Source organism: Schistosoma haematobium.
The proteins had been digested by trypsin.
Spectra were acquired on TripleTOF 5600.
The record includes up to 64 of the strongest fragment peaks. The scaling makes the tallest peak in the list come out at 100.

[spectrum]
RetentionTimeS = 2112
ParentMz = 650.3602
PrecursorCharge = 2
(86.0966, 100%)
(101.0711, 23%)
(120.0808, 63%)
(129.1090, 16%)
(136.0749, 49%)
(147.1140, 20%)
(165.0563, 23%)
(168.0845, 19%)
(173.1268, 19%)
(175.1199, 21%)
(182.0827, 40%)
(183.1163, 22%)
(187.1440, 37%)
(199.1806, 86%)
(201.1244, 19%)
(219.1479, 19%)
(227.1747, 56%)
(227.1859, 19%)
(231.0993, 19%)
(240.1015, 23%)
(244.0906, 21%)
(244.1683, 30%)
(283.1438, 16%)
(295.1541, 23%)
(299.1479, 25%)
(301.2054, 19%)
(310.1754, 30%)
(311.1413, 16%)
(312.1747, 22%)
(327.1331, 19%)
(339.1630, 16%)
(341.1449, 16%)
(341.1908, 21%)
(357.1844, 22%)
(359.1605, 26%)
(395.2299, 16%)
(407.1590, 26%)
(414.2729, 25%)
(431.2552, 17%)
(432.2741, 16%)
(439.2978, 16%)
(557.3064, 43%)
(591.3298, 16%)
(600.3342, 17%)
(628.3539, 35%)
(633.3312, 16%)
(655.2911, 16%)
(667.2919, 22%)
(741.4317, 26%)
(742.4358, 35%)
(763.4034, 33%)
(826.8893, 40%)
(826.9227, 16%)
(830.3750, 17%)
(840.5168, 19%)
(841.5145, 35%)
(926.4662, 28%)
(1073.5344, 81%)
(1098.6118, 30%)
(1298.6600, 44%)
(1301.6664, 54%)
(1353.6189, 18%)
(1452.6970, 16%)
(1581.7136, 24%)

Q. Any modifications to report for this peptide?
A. No modifications to list.

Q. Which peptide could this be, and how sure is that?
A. ILFYYENIPK [high]

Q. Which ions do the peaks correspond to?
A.
86.0966: imm L/I
199.1806: a2
1073.5344: y8
120.0808: imm F
227.1747: b2
136.0749: imm Y
763.4034: y6
244.1683: y2
926.4662: y7
407.1590: int(YEN)
147.1140: y1
600.3342: y5